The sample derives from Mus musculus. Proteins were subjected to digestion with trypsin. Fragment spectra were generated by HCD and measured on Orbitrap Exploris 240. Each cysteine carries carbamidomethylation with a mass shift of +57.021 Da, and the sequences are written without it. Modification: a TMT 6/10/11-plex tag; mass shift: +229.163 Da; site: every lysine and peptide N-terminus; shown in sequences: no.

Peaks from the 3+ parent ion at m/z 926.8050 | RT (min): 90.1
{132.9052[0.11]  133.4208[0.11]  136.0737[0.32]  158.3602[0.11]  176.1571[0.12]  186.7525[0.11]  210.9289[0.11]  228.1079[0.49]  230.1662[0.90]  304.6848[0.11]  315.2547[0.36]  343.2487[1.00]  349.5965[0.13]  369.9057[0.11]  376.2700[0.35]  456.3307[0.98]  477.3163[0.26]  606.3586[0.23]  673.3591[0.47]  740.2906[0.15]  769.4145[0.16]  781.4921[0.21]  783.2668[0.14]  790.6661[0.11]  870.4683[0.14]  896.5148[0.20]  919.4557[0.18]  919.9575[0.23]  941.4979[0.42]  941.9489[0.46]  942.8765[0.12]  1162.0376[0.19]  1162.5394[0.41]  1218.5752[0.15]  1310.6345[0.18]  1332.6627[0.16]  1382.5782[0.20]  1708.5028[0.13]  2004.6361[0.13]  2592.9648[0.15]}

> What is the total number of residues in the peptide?
The peptide has 19 residues.

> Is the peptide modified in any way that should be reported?
Affirmative: deamidation on N5.

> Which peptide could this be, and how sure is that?
LLPLN[Deamidated]DCRYALYDATYETK
ID confidence: 95%

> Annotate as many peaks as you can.
immonium Y = 136.0737, whole tag = 230.1662, a1 = 315.2547, b1 = 343.2487, y1 = 376.2700, b2 = 456.3307, y2 = 477.3163, y3 = 606.3586, y4 = 769.4145, b5 = 781.4921, y5 = 870.4683, b6 = 896.5148, b13^2 = 919.4557, b13^2 13C = 919.9575, y6 = 941.4979, y13^2 = 941.9489, y17^2 = 1162.0376, y17^2 13C = 1162.5394, y18^2 = 1218.5752, y9 = 1332.6627

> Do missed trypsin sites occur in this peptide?
1, after R8.

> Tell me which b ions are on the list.
b1, b2, b5, b6 and b13.

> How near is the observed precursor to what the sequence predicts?
Against the calculated m/z of 926.8190, the error is -15.1 ppm.